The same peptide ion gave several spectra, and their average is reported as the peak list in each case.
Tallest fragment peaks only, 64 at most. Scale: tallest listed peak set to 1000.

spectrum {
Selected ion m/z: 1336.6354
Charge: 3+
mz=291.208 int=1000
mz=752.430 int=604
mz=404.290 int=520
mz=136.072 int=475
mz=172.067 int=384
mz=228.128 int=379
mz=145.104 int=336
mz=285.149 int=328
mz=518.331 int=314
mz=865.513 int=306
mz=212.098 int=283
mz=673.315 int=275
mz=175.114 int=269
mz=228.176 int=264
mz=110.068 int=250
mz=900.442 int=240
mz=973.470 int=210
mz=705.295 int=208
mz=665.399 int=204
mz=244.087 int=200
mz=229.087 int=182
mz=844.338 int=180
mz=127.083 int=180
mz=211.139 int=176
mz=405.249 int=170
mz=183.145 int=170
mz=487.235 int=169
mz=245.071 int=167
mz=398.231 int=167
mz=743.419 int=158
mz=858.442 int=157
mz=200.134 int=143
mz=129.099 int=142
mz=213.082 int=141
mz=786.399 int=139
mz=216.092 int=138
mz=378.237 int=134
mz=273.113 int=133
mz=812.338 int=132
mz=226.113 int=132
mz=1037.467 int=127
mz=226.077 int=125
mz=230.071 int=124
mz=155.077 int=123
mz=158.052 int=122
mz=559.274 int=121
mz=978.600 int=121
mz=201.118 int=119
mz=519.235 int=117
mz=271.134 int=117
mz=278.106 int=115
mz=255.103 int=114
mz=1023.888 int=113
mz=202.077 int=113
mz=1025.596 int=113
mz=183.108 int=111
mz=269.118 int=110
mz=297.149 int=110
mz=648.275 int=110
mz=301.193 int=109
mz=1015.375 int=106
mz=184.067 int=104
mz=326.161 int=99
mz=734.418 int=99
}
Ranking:
  [iTRAQ4plex]-K[iTRAQ4plex]QM[Oxidation]DDDEENYDEDDEIGGLVQSAEIISFNK[iTRAQ4plex]L (90%)
Modifications: an iTRAQ 4-plex tag on the N-terminus, an iTRAQ 4-plex tag on K1, oxidation on M3 and an iTRAQ 4-plex tag on K30; Chemical formula: C162[13C]9H267N40[15N]3O65S; Calculated monoisotopic mass: 4006.8843 Da; Intensity explained: 39%; Backbone bonds with an ion: 11 of 30; Order not shown by the fragments: K1-D6, Y10-D11, E12-D14, E15-E24, K30-L31
Assignments: y_2 = 404.290, y_3 = 518.331, y_4 = 665.399, y_5 = 752.430, y_6 = 865.513, y_7 = 978.600, b_6 = 1037.467, b_6^2 = 519.235, b_8^2 = 648.275, b_9^2 = 705.295, b_11^2 = 844.338, b_14^2 = 1023.888, y_5-18 = 734.418, b_4-64 = 743.419, b_5-64 = 858.442, b_6-64 = 973.470, b_14-17^2 = 1015.375, int. IGG = 228.128, int. GLVQ = 398.231, immonium Y = 136.072, tag ion = 145.104

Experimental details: The specimen is from Plasmodium falciparum. Fragmentation = HCD.